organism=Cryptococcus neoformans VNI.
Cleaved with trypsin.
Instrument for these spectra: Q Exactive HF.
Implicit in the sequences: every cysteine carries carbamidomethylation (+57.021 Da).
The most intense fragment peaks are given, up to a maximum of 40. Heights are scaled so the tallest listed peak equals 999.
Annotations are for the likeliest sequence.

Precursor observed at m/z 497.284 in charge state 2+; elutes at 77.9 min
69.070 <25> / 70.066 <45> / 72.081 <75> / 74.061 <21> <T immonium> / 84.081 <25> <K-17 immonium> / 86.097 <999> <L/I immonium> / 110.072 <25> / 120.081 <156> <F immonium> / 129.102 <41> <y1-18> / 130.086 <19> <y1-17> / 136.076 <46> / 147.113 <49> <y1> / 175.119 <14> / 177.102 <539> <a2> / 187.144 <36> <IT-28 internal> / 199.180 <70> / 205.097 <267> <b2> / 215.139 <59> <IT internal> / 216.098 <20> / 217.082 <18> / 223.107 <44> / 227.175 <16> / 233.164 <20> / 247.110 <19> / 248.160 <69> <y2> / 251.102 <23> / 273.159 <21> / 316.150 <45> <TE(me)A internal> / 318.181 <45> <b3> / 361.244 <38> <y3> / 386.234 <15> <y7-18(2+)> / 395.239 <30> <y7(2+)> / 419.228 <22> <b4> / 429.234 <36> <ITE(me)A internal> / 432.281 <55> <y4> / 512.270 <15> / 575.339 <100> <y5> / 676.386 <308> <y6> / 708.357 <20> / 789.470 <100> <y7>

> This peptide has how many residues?
A total of 9 residues.

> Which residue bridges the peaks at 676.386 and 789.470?
The residue mass of leucine or isoleucine (L/I) is 113.084, which matches the gap of 113.084.

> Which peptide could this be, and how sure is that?
GFITE(me)ALTK (prob. 90%)

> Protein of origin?
GST N-terminal domain-containing protein (CNAG_00139, J9VG04), residues 200 to 208.